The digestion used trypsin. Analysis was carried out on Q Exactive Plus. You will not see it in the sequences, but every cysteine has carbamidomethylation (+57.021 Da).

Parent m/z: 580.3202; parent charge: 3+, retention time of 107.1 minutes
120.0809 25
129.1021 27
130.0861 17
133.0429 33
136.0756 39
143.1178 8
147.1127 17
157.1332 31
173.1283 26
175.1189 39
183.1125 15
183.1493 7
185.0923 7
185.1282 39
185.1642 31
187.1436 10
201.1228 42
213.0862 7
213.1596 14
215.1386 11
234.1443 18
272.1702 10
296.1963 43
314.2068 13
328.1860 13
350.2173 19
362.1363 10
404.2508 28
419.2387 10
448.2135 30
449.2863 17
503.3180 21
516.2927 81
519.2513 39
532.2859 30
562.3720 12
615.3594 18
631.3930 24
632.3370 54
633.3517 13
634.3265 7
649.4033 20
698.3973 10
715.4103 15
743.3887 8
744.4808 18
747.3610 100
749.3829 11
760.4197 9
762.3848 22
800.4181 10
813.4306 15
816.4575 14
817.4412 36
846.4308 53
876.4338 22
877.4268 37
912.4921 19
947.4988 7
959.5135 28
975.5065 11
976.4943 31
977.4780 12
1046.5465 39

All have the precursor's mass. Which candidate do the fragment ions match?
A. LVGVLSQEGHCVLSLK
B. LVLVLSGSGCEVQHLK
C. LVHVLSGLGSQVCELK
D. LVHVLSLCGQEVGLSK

Candidate D: LVHVLSLCGQEVGLSK.

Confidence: secure, 99%
Assigned peaks: 129.1021 y1-H2O, 130.0861 y1-NH3, 133.0429 imm C(cam), 147.1127 y1, 185.1642 a2, 213.1596 b2, 234.1443 y2, 296.1963 int LSL-H2O, 314.2068 int LSL, 350.2173 b3, 404.2508 y4, 449.2863 b4, 503.3180 y5, 562.3720 b5, 631.3930 b6-H2O, 649.4033 b6, 743.3887 y7-NH3, 744.4808 b7-H2O, 760.4197 y7, 800.4181 y8-NH3, 813.4306 y15 2+, 817.4412 y8, 977.4780 y9